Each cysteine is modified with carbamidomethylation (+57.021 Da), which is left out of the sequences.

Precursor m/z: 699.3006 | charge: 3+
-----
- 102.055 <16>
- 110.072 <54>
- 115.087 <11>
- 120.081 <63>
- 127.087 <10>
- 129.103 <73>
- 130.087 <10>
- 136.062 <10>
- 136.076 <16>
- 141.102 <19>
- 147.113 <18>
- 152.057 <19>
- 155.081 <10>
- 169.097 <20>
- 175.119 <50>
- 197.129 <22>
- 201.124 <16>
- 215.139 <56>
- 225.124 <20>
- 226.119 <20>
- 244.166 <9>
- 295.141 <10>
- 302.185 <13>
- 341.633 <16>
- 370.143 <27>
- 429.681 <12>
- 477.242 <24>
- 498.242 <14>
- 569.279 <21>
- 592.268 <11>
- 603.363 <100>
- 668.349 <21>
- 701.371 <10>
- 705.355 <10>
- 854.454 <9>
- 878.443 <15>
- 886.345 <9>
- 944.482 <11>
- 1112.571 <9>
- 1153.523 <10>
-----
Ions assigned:
175.119 y1 +R
477.242 y5
592.268 y6 +D
705.355 y7 +L
341.633 b5^2+
370.143 b6^2+ +G
886.345 b7 +F
944.482 y10-H3PO4
1112.571 y12-H3PO4
226.119 int PAG
102.055 immonium E
110.072 immonium H
120.081 immonium F
136.076 immonium Y
Peptide call: HYDEHGFPAGS(ph)ILDGSASR
Reliability: strong
Calculated monoisotopic mass: 2094.8796 Da
Mass error: +0.2 ppm
Share of listed intensity explained: 38%
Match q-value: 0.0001
From protein: DUF7357 domain-containing protein (NCU07187, V5ILS4)
Taxon: Neurospora crassa
Precursor neutral mass: 2094.880 Da

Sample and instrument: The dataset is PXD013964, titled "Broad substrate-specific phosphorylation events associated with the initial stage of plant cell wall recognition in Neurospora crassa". Derived from Neurospora crassa. Sample conditions: strain: FGSC 2489; genotype: wild type; medium: Vogel's salts, pre-grown on 2% sucrose; treatment: D-glucose; dose: 2 mM; time: 2 minute; extract: IMAC phosphopeptide enrichment. Enzymatic digestion was performed using trypsin. MS used: Q Exactive.